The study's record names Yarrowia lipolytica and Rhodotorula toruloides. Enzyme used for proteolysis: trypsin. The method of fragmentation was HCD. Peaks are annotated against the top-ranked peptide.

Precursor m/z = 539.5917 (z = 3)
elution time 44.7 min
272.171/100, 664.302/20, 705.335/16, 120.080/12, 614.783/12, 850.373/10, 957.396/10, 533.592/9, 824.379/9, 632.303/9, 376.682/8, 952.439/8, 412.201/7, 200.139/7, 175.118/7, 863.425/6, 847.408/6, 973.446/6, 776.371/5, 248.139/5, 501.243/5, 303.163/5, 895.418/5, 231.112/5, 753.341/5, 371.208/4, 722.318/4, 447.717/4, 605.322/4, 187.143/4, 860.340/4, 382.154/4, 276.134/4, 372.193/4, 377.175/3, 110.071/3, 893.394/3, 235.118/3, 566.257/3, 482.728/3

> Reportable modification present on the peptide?
The answer is yes: oxidation on M6.

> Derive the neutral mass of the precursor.
Computed: 1615.753 Da. Method: (m/z − 1.00728) × 3.

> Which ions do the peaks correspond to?
110.071: immonium H
120.080: immonium F
175.118: y1
235.118: internal-PH
248.139: a2
272.171: y2
276.134: b2
303.163: b5-H2O++
371.208: b3-H2O
372.193: b3-NH3
376.682: b6-H2O++
377.175: b6-NH3++
382.154: internal-PHM[Oxidation]
412.201: b7-H2O++
447.717: b8-H2O++
501.243: y4
533.592: p-H2O+++
566.257: y10++
605.322: b5-H2O
614.783: y11++
664.302: b12-H2O++
705.335: y6
753.341: b6-NH3
776.371: y7
824.379: b7-NH3
847.408: y8
895.418: b8-NH3
952.439: b9-NH3

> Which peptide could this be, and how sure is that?
QFLPHM[Oxidation]AAGFNDPR
Confidence: secure